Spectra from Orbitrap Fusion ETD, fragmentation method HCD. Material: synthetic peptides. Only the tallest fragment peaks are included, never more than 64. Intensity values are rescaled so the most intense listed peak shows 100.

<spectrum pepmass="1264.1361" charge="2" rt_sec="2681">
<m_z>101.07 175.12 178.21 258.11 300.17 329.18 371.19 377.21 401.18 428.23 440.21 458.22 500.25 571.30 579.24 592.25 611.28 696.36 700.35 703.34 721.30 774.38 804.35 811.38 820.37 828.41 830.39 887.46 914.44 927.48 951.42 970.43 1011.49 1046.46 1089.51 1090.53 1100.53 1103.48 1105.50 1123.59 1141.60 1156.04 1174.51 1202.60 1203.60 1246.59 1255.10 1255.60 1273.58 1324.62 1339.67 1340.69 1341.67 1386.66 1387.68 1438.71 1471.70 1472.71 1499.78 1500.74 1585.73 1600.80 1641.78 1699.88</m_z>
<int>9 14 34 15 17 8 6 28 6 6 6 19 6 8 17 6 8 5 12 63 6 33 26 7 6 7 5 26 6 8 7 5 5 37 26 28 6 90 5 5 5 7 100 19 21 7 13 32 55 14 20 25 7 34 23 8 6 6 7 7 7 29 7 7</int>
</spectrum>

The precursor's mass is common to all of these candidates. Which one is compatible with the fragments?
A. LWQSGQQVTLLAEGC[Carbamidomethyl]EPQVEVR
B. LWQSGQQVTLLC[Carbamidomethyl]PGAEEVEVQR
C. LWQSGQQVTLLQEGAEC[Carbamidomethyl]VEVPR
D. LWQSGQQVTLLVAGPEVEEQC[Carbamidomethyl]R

D, that is, LWQSGQQVTLLVAGPEVEEQC[Carbamidomethyl]R. b and y ion matches: 13 for A, 13 for B, 13 for C and 19 for D.

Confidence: high, 99%
Explained peaks: Imm-Q = 101.07 | y1 = 175.12 | EQ internal = 258.11 | b2 = 300.17 | QVT internal = 329.18 | QSGQ internal = 401.18 | b3 = 428.23 | y4 = 592.25 | b6 = 700.35 | y5 = 721.30 | b7-NH3 = 811.38 | y6 = 820.37 | b7 = 828.41 | y16^2 = 914.44 | b8 = 927.48 | b9-NH3 = 1011.49 | y8 = 1046.46 | y9 = 1103.48 | b10-H2O = 1123.59 | b10 = 1141.60 | y10 = 1174.51 | parent-H2O^2 = 1255.10 | parent-NH3^2 = 1255.60 | y11 = 1273.58 | y12 = 1386.66 | y12 isotope = 1387.68 | y13 = 1499.78 | y14 = 1600.80 | y15 = 1699.88